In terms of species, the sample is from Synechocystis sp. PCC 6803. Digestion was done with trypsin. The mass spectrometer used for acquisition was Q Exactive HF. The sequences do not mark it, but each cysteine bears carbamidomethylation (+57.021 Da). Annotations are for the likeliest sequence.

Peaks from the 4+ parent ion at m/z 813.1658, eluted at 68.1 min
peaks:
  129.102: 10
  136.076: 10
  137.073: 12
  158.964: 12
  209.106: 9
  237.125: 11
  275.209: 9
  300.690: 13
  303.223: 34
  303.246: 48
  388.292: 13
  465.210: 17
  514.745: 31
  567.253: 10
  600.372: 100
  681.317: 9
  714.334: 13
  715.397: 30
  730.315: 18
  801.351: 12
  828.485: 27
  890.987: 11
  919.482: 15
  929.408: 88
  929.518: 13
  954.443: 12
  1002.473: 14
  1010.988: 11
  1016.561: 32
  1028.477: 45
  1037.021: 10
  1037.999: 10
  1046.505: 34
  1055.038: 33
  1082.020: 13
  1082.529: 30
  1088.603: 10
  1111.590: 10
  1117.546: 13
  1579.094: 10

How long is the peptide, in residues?
A total of 30 residues.

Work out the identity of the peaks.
[(275.21, "y2 +KK"), (388.29, "y3 +L"), (600.37, "y5 +PD"), (300.69, "y5++"), (715.40, "y6 +D"), (828.49, "y7 +L"), (929.52, "y8 +T"), (1016.56, "y9 +S"), (1055.04, "y20++"), (1111.59, "y21++ +I"), (567.25, "b5"), (730.32, "b6 +Y"), (801.35, "b7 +A"), (929.41, "b8 +Q"), (465.21, "b8++"), (1028.48, "b9 +V"), (514.75, "b9++"), (954.44, "b17++"), (1010.99, "b18++ +L"), (1046.51, "b19++ +A"), (1082.02, "b20++ +A"), (1117.55, "b21++ +A"), (129.10, "y1-H2O"), (1002.47, "b18-NH3++"), (1038.00, "b19-NH3++"), (136.08, "imm(Y)"), (1082.53, "b20++ isotope")]

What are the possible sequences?
SNDHIYAQVIDDVAQHTLAAASTLDPDLKK
ID confidence: 0.99

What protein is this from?
Large ribosomal subunit protein uL18 (rplR, P73305), residues 34 to 63.

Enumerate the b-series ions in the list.
b5, b6, b7, b8, b9, b17, b18, b19, b20 and b21.

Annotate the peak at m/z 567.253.
m/z 567.253 represents b5, namely the first 5 residues (SNDHI), charge 1+.

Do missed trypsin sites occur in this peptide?
The sequence shows 1: after K29.